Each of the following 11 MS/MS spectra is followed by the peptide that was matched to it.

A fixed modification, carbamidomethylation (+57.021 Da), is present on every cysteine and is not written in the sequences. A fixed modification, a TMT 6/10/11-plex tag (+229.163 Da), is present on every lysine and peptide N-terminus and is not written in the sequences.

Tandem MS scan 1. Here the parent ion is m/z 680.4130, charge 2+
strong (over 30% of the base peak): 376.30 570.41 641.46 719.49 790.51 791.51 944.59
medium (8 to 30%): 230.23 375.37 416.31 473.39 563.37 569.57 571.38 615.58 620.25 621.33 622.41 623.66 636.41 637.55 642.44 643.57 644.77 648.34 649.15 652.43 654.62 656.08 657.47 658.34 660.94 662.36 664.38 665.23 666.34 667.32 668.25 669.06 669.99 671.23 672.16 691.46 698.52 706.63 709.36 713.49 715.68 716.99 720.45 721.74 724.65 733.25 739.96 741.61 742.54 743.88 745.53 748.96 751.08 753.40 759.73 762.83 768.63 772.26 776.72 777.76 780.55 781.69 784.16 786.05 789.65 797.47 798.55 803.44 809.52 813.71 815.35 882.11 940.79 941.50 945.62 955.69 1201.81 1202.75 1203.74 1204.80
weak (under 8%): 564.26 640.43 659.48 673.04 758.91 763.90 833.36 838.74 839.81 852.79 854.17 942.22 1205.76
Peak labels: 376.30 -> y1; 416.31 -> b1; 473.39 -> y2; 563.37 -> b2; 564.26 -> b2 iso1; 570.41 -> y3; 571.38 -> y3 iso1; 620.25 -> b3; 641.46 -> y4; 642.44 -> y4 iso1; 719.49 -> b4; 720.45 -> b4 iso1; 780.55 -> y6-NH3; 790.51 -> b5; 791.51 -> b5 iso1; 797.47 -> y6; 798.55 -> y6 iso1; 944.59 -> y7; 945.62 -> y7 iso1
Assignment: WFGVAPPK [very high]

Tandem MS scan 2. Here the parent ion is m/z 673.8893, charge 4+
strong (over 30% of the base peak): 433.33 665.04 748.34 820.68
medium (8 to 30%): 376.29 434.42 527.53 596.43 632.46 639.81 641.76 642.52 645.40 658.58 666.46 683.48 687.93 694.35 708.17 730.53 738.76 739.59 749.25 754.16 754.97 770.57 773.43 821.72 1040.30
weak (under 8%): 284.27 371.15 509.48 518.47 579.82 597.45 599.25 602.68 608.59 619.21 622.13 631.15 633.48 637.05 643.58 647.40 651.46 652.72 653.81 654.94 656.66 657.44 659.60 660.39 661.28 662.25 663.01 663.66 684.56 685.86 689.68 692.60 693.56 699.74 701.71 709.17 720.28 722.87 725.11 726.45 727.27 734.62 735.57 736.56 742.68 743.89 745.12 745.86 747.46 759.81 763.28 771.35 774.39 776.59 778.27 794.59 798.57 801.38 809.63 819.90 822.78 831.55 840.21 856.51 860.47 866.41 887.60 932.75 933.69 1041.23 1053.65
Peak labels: 376.29 -> y1; 433.33 -> y2; 434.42 -> y2 iso1; 527.53 -> y7++; 596.43 -> y3; 597.45 -> y3 iso1; 639.81 -> y9++; 666.46 -> y4-NH3; 683.48 -> y4; 684.56 -> y4 iso1; 708.17 -> b11++; 738.76 -> y18+++; 754.16 -> b18+++; 770.57 -> y5; 773.43 -> b19+++ or b5-NH3; 820.68 -> b13++; 1040.30 -> b17-H2O++; 1053.65 -> y7
Assignment: HLRPGGILVLEPQPWSSYGK [very high]

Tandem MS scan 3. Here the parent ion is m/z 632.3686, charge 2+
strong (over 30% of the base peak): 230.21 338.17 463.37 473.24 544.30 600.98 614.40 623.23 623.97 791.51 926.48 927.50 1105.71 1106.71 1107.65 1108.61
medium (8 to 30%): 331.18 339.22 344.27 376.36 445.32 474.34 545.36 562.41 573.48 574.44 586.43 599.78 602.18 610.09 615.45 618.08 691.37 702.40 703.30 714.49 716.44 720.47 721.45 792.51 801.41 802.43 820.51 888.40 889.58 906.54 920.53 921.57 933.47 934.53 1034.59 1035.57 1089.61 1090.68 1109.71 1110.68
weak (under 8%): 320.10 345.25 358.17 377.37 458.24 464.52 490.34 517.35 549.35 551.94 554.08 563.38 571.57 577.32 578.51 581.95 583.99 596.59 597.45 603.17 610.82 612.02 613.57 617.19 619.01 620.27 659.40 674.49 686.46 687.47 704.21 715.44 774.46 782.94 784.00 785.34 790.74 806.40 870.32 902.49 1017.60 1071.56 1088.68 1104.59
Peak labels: 344.27 -> b1; 376.36 -> y1; 377.37 -> y1 iso1; 445.32 -> a2 or y2-H2O; 463.37 -> y2; 464.52 -> y2 iso1; 473.24 -> b2; 474.34 -> b2 iso1; 544.30 -> b3; 562.41 -> y3; 563.38 -> y3 iso1; 623.23 -> prec-H2O++; 702.40 -> b5; 703.30 -> b5 iso1; 720.47 -> y5; 721.45 -> y5 iso1; 774.46 -> y6-NH3; 791.51 -> y6; 792.51 -> y6 iso1; 801.41 -> b6; 888.40 -> b7; 889.58 -> b7 iso1; 902.49 -> y7-H2O; 920.53 -> y7; 921.57 -> y7 iso1
Assignment: NEASAVSK [high]

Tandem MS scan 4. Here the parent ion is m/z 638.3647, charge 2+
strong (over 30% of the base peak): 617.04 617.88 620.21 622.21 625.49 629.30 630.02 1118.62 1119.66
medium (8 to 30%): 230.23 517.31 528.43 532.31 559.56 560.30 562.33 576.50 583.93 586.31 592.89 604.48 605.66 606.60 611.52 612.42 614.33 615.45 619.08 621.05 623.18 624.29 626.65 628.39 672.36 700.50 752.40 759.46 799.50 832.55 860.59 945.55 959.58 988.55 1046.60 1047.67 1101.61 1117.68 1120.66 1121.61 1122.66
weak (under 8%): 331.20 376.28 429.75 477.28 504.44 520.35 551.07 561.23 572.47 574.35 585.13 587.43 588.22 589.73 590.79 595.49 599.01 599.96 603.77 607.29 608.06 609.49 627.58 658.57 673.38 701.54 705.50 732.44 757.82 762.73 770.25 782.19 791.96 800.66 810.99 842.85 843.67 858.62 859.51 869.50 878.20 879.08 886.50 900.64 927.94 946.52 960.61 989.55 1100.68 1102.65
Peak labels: 331.20 -> b1; 477.28 -> y4; 572.47 -> b3; 576.50 -> y5; 629.30 -> prec-H2O++; 700.50 -> b4; 701.54 -> b4 iso1; 799.50 -> b5; 800.66 -> b5 iso1; 832.55 -> y7; 869.50 -> b6-NH3; 886.50 -> b6; 945.55 -> y8; 946.52 -> y8 iso1; 1101.61 -> b8; 1102.65 -> b8 iso1
Assignment: TLQQVSQSR [high]

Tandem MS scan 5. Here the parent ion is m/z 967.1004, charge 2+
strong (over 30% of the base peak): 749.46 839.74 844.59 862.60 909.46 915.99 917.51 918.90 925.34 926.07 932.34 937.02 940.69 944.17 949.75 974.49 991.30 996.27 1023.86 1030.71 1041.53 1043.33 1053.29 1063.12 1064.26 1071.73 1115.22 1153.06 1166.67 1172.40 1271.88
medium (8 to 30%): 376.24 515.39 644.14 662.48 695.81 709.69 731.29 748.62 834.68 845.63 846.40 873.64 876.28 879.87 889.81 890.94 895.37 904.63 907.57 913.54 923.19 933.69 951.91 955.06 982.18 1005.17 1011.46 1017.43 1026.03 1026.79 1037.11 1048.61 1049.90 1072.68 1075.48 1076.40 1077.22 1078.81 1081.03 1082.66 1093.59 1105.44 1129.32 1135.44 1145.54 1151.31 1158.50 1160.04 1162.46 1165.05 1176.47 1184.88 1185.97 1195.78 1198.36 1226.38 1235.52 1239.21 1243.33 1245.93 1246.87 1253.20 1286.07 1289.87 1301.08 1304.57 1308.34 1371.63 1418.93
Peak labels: 376.24 -> y1; 515.39 -> b3; 662.48 -> b4; 748.62 -> y4; 749.46 -> b5; 844.59 -> b6-H2O or y5-NH3; 862.60 -> b6; 974.49 -> y6; 1071.73 -> y7; 1184.88 -> y8; 1185.97 -> b9; 1271.88 -> y9; 1418.93 -> y10
Assignment: TLAFSIPILMQLK [high]

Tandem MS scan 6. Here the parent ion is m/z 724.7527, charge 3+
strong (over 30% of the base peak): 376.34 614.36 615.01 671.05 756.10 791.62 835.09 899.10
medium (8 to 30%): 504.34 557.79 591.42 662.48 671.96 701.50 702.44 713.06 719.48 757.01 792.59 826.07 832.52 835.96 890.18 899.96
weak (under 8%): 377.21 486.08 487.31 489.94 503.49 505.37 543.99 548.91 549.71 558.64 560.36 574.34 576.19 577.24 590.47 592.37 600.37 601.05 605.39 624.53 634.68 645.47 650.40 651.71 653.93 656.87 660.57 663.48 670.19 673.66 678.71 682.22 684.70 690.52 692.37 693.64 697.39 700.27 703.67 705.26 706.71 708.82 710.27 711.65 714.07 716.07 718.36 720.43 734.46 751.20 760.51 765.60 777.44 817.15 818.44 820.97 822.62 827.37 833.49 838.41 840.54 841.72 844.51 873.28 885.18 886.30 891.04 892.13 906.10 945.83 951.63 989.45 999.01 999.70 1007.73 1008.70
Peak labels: 376.34 -> y1; 377.21 -> y1 iso1; 504.34 -> y2; 505.37 -> y2 iso1; 557.79 -> b7++; 591.42 -> y3; 592.37 -> y3 iso1; 614.36 -> b8++; 662.48 -> y4; 663.48 -> y4 iso1; 671.05 -> b9++; 701.50 -> y5-H2O; 719.48 -> y5; 756.10 -> b11++; 791.62 -> b12++; 826.07 -> b13-H2O++; 832.52 -> y6; 833.49 -> y6 iso1; 835.09 -> b13++; 890.18 -> b14-H2O++; 899.10 -> b14++
Assignment: EQHIETFLILGASQK [very high]

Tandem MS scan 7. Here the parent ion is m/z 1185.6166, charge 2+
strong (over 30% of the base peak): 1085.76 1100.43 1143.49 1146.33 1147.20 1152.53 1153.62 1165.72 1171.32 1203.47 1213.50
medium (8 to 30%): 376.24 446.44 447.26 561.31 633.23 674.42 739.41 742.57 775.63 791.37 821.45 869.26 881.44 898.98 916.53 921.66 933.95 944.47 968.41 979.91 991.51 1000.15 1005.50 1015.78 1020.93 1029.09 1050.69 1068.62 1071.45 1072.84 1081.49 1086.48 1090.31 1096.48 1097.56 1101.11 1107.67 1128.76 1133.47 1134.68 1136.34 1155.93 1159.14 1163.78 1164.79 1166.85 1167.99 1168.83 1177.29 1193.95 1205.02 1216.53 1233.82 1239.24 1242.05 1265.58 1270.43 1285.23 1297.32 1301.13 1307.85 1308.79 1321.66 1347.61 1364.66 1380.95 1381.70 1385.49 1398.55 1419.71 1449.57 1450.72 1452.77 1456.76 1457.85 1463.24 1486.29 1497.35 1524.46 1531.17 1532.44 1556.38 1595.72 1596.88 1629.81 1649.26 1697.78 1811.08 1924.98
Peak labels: 376.24 -> y1; 446.44 -> b2; 447.26 -> y2; 561.31 -> b3; 674.42 -> b4; 775.63 -> b5; 921.66 -> y6; 1050.69 -> y7; 1307.85 -> y9; 1308.79 -> y9 iso1; 1449.57 -> b10; 1450.72 -> b10 iso1; 1595.72 -> y11; 1697.78 -> b12; 1811.08 -> b13; 1924.98 -> y14
Assignment: TDDLTCQQEETFLLAK [high]

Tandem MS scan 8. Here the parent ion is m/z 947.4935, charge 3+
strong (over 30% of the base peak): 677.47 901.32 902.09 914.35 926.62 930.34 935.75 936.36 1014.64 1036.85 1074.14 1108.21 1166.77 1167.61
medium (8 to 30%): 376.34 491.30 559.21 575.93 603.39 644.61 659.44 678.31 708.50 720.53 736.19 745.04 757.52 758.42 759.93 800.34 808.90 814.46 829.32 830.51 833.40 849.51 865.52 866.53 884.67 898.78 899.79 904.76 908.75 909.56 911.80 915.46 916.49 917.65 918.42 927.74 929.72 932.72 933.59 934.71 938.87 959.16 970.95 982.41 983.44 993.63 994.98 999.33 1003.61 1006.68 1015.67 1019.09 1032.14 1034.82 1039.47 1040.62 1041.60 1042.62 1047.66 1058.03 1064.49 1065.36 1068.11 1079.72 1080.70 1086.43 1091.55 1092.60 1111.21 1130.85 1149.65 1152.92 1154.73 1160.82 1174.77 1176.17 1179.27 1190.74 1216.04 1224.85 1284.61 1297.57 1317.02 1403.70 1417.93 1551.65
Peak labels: 376.34 -> y1; 491.30 -> y2; 677.47 -> y3; 678.31 -> y3 iso1; 745.04 -> b13++; 757.52 -> b5; 808.90 -> b14++; 814.46 -> b6; 865.52 -> y5; 901.32 -> b16++; 914.35 -> y15++; 936.36 -> b17-H2O++; 1014.64 -> b8; 1015.67 -> b8 iso1; 1032.14 -> b19++; 1039.47 -> y7; 1166.77 -> b21-H2O++
Assignment: VSEVIGTVSNTTAQNASSSTWDK [very high]

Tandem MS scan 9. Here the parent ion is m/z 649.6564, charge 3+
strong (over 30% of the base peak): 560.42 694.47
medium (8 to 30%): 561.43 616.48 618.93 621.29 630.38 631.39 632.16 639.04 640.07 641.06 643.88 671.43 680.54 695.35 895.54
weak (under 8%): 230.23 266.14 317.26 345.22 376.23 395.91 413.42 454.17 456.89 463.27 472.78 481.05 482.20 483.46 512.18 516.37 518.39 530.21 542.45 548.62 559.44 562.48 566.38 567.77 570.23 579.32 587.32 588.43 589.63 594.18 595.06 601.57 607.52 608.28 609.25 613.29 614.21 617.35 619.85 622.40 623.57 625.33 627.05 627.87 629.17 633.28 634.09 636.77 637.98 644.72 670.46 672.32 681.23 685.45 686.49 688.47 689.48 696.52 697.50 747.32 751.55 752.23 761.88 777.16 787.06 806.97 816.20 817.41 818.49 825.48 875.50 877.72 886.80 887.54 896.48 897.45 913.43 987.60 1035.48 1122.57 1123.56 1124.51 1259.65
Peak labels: 376.23 -> y1; 463.27 -> y2; 516.37 -> b3; 542.45 -> y3-H2O; 560.42 -> y3; 561.43 -> y3 iso1; 587.32 -> b4; 588.43 -> b4 iso1; 621.29 -> b9-H2O++; 630.38 -> b9++; 643.88 -> prec-H2O+++; 670.46 -> y4-H2O; 671.43 -> y4-NH3; 672.32 -> y4-NH3 iso1; 688.47 -> y4; 689.48 -> y4 iso1; 694.47 -> b10++; 747.32 -> b5; 825.48 -> y5; 875.50 -> b6; 895.54 -> y6-NH3; 896.48 -> y6-NH3 iso1; 1035.48 -> b7; 1122.57 -> b8
Assignment: SQAACQCSHQPSK [very high]

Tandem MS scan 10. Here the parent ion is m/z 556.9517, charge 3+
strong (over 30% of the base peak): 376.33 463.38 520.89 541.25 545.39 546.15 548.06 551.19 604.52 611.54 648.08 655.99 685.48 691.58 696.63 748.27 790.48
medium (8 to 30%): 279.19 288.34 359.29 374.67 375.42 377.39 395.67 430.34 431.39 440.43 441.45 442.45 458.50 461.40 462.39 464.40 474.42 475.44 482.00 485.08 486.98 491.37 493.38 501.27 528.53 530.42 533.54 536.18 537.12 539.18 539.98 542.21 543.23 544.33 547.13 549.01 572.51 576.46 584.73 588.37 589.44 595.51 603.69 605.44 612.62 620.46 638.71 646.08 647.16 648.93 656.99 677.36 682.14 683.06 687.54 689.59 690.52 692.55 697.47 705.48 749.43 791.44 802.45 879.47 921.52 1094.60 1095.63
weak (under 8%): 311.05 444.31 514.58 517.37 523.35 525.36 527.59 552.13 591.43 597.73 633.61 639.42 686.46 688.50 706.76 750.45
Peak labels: 288.34 -> y2; 359.29 -> y3 or b1; 374.67 -> y7++; 430.34 -> y4; 431.39 -> y4 iso1; 440.43 -> y8++; 461.40 -> b7++; 501.27 -> y5; 525.36 -> y10++; 541.25 -> b8++; 551.19 -> prec-H2O+++; 584.73 -> b9++; 588.37 -> y6; 611.54 -> b10-H2O++; 620.46 -> b10++ or b4; 655.99 -> y13++ or b11++; 677.36 -> b5; 691.58 -> b12++; 748.27 -> y7 or b13++; 790.48 -> b6; 791.44 -> b6 iso1; 879.47 -> y8; 921.52 -> b7
Assignment: EGFGGLMCSAAAIR [very high]

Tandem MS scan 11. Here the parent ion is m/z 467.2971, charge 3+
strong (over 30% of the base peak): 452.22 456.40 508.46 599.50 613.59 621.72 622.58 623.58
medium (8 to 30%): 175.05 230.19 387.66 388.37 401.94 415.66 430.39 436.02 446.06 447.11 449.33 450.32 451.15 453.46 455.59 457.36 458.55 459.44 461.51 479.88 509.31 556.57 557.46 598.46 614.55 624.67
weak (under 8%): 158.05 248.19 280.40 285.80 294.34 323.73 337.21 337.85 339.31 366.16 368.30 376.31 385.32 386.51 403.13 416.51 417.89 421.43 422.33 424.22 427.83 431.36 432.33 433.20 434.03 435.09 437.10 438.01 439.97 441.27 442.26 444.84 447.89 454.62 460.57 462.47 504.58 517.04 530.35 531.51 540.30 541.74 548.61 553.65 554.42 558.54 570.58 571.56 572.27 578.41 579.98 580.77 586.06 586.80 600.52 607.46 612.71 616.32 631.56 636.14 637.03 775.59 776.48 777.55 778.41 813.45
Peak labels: 175.05 -> y1; 385.32 -> y3; 401.94 -> b3++; 430.39 -> b4++; 442.26 -> y4; 461.51 -> prec-H2O+++; 479.88 -> b5++; 508.46 -> b6++; 598.46 -> y6; 613.59 -> b8++; 813.45 -> y8
Assignment: KSQGVGPIR [very high]

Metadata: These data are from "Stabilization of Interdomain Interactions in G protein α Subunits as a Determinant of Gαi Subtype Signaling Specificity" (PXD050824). The sample is from Homo sapiens. Protease used: trypsin. The fragmentation method was CID, and the measurements were made on Orbitrap Fusion. Fragment tolerance: 0.5 m/z.